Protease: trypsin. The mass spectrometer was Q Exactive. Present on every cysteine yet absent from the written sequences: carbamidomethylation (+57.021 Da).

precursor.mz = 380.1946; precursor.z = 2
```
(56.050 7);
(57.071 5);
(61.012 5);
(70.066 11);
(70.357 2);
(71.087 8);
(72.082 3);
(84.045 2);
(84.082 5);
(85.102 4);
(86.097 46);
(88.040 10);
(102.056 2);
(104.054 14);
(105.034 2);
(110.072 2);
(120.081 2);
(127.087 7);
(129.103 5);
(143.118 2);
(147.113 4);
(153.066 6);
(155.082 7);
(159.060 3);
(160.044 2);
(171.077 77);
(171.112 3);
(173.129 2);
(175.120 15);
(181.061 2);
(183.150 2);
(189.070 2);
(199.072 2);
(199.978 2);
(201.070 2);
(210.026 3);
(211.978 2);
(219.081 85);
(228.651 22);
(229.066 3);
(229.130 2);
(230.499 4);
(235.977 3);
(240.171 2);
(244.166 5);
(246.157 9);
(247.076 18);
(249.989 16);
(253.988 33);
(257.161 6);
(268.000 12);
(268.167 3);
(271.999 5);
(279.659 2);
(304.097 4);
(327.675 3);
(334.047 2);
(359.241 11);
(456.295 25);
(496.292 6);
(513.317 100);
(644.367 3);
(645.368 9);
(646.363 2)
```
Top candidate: DMGPIAR, 90%; else DMGPLAR, 10%
The sequence fits with Ile and with Leu.
Precursor mass error: +0.2 ppm | Explained intensity: 60% | Bonds covered: 5 of 6 | Order taken from the database: D1-M2
Annotated peaks (best match):
ion	m/z
y(5)+	513.317
a(2)+	219.081
imm(L/I)	86.097
y(4)+	456.295
y(4)++	228.651
b(2)+	247.076
y(1)+	175.120
imm(M)	104.054
imm(P)	70.066
y(3)+	359.241
a(1)+	88.040
y(2)+	246.157
internal GP-CO	127.087
internal GP	155.082
y(5)-NH3+	496.292
y(5)++	257.161
b(3)+	304.097
b(2)-H2O+	229.066
internal GPI	268.167
y(2)-NH3+	229.130
internal MG	189.070